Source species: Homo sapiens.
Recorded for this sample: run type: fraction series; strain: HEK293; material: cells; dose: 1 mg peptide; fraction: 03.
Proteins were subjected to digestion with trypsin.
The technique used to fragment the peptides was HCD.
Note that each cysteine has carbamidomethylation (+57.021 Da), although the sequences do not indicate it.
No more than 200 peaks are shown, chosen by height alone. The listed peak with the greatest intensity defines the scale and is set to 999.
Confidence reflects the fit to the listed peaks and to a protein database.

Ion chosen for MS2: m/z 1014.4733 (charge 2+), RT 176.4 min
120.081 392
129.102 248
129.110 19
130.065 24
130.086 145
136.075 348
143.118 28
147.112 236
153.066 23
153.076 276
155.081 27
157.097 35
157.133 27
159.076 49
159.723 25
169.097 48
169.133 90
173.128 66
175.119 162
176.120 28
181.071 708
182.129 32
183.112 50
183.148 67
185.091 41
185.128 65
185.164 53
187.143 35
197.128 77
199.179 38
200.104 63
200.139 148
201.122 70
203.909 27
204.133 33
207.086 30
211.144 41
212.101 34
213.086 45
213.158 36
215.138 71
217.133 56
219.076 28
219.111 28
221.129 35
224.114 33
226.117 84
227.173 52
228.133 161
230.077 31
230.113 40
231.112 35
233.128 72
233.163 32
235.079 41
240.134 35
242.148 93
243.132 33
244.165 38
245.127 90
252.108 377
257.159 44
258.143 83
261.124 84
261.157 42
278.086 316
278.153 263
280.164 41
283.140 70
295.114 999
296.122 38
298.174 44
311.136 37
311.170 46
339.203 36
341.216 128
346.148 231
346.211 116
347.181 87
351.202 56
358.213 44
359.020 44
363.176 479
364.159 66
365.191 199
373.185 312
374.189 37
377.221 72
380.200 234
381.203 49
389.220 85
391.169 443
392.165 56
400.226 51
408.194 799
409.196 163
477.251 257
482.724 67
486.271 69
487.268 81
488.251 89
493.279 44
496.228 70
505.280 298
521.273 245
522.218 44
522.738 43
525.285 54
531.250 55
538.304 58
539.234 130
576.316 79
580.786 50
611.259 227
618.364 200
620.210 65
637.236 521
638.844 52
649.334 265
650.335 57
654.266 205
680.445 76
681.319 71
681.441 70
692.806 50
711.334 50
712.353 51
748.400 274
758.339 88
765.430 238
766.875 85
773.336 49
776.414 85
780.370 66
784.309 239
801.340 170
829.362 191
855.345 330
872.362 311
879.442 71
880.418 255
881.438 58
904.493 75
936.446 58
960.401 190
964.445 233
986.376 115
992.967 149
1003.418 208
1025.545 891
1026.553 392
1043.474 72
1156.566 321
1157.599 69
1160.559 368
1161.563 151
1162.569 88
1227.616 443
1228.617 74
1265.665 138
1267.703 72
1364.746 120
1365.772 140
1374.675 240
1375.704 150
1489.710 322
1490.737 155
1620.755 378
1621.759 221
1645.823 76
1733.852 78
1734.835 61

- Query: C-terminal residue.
  The residue is lysine (K).

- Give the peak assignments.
  147.112: y1
278.153: y2
377.221: y3
505.280: y4
618.364: y5
765.430: y6
1025.545: y8
1156.566: y9
1227.616: y10
1374.675: y11
1489.710: y12
1620.755: y13
1733.852: y14
181.071: b1
295.114: b2
408.194: b3
539.234: b4
654.266: b5
801.340: b6
872.362: b7
1003.418: b8
129.102: y1-H2O
130.086: y1-NH3
261.124: y2-NH3
487.268: y4-H2O
488.251: y4-NH3
748.400: y6-NH3
278.086: b2-NH3
391.169: b3-NH3
522.218: b4-NH3
637.236: b5-NH3
784.309: b6-NH3
855.345: b7-NH3
986.376: b8-NH3
153.076: a1
380.200: a3
773.336: a6
200.139: int NI-CO
219.111: int FA
228.133: int NI
233.163: int FI-CO
242.148: int IQ
261.157: int FI
283.140: int YF-CO
311.136: int YF
341.216: int IQV
392.165: int MPY
521.273: int PYFI
649.334: int PYFIQ
120.081: imm(F)
136.075: imm(Y)
381.203: a3 iso1
409.196: b3 iso1
650.335: int PYFIQ iso1
1026.553: y8 iso1
1228.617: y10 iso1
1621.759: y13 iso1

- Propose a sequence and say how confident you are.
  (+43.01)-HNIMDFAMPYFIQVMK (confidence 99%)

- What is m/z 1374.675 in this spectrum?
  The ion observed at m/z 1374.675 is y11. It represents the last 11 residues (FAMPYFIQVMK), charge 1+.